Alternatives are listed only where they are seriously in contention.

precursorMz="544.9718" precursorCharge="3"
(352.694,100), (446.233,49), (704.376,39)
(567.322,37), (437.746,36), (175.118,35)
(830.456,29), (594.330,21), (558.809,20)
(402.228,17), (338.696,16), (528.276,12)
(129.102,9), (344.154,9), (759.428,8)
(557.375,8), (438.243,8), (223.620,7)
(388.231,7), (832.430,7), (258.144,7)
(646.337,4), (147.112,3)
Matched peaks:
129.10,y1-H2O
147.11,y1
175.12,b3-H2O++
352.69,b6++
402.23,b7++
437.75,b8++
558.81,b10++
567.32,b5
594.33,b11++
646.34,y6
704.38,b6
759.43,y7
830.46,y8
Rank 1: RPLAEHVAIEAAIDK, medium, 70% / RPLAEHVAIEAAVEK, very low, 20%
Precursor neutral mass: 1631.894 Da

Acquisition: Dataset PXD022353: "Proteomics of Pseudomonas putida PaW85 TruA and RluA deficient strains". In terms of species, the sample is from Pseudomonas putida KT2440. Conditions of this sample: strain: PaW85 (KT2440 isogenic); material: whole cells; genotype: wild type; medium: M9 glucose + casamino acids; time: mid-log phase. The protease used was trypsin. Spectra were acquired on LTQ Orbitrap XL.